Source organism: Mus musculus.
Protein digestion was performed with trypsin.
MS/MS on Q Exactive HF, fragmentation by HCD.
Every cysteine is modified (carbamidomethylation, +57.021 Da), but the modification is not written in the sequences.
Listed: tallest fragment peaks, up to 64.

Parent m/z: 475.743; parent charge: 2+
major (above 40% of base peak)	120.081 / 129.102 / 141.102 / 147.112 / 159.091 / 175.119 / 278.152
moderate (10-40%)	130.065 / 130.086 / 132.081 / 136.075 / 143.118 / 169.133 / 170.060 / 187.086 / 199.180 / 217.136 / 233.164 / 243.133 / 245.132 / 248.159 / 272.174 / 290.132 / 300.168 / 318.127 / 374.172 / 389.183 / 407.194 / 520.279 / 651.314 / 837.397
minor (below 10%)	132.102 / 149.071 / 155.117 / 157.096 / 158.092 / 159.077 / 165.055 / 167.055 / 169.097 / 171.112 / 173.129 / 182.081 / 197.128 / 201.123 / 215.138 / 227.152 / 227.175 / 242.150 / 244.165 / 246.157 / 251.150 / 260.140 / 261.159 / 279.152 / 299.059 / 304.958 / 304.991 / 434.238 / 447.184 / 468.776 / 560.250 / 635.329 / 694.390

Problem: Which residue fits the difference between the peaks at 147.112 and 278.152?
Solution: Peak-to-peak difference 131.040; matches methionine (M), residue mass 131.040.

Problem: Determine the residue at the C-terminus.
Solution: Lysine (K)

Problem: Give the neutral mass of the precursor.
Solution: M = (m/z − 1.00728) × 2 = 949.471 Da.

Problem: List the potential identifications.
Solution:
1) IWMLEMK (confident)

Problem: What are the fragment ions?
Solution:
y1-H2O 129.102
y1-NH3 130.086
y1 147.112
immonium W 159.091
y2-H2O 260.140
a2 272.174
y2 278.152
b2 300.168
MLE internal 374.172
y3-H2O 389.183
y3 407.194
y4 520.279
WMLE internal 560.250
y5 651.314
y6 837.397

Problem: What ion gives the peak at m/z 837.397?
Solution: At m/z 837.397 the ion is y6, which denotes the last 6 residues (WMLEMK), charge 1+.

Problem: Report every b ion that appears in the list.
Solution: b2.